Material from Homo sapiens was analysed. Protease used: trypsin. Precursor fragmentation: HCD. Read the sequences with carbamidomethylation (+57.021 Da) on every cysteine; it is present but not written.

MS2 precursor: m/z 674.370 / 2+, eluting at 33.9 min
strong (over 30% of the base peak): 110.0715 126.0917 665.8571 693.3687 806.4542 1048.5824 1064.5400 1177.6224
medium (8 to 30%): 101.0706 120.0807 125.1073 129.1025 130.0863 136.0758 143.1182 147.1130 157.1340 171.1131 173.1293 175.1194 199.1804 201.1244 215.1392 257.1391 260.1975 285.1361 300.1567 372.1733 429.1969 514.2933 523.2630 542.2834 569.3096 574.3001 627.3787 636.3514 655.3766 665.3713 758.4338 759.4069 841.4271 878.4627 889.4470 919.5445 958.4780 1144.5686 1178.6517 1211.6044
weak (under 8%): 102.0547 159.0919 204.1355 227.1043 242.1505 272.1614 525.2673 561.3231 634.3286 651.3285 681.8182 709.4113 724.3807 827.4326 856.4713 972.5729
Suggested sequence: (+42.01)-KEELIGIAYNR
Confidence: 99%
Elemental formula: C60H98N16O19
Monoisotopic mass: 1346.7194 Da
Matched intensity: 47%
Source protein: Fermitin family homolog 2 (FERMT2, Q96AC1)
Position in protein: 582-592
Peak labels: 693.3687 y6, 665.8571 parent-NH3(2+), 806.4542 y7, 1048.5824 y9, 1177.6224 y10, 919.5445 y8, 171.1131 b1, 542.2834 b4, 523.2630 y4, 136.0758 immonium Y, 175.1194 y1, 429.1969 b3, 300.1567 b2, 143.1182 a1, 636.3514 y5, 242.1505 GIA internal, 102.0547 immonium E, 272.1614 a2